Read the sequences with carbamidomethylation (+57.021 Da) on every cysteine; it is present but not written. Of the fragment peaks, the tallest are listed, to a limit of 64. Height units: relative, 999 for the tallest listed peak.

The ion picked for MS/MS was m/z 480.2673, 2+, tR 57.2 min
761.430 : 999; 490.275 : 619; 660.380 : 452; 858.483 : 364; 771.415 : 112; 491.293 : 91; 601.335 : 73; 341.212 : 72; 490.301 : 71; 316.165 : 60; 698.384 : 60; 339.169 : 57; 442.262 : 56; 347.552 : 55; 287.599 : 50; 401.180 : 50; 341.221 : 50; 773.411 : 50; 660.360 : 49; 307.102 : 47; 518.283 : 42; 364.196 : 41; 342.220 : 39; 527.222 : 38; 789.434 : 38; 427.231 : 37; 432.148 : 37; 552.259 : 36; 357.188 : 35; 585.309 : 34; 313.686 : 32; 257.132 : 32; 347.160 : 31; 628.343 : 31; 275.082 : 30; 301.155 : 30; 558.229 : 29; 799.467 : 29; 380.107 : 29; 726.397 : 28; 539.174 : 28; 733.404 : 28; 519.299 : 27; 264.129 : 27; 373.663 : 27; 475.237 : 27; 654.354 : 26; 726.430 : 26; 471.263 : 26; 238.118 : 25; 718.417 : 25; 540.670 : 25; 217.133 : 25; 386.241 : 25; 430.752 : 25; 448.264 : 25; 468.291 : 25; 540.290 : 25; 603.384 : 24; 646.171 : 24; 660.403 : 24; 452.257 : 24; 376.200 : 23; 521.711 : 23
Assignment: TPTGIPFAR
Match probability: 0.95
Next best: none
PTMs: none; Elemental formula: C44H70N12O12; Monoisotopic mass: 958.5236 Da; Precursor mass error: -3.7 ppm; Explained intensity: 56%; Cleavages seen: 4 of 8; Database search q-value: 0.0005; Protein match: ER degradation-enhancing alpha-mannosidase-like protein 1 (mnl1, O94726); Protein positions: 179-187; Organism: Schizosaccharomyces pombe; Precursor neutral mass: 958.520 Da; Residues the ladder does not order: G4-I5, P6-R9
Annotation:
y4: 490.28
y6: 660.38
y7: 761.43
y8: 858.48
y3-NH3: 376.20
b4-H2O: 339.17
b5-H2O: 452.26
prec-H2O++: 471.26
internal PFA: 316.17

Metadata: Sample source (organism): Schizosaccharomyces pombe 927. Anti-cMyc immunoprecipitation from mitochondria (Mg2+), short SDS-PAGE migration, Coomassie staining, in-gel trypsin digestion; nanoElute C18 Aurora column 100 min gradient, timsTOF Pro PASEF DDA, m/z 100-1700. Digestion: trypsin. Acquisition instrument: timsTOF Pro.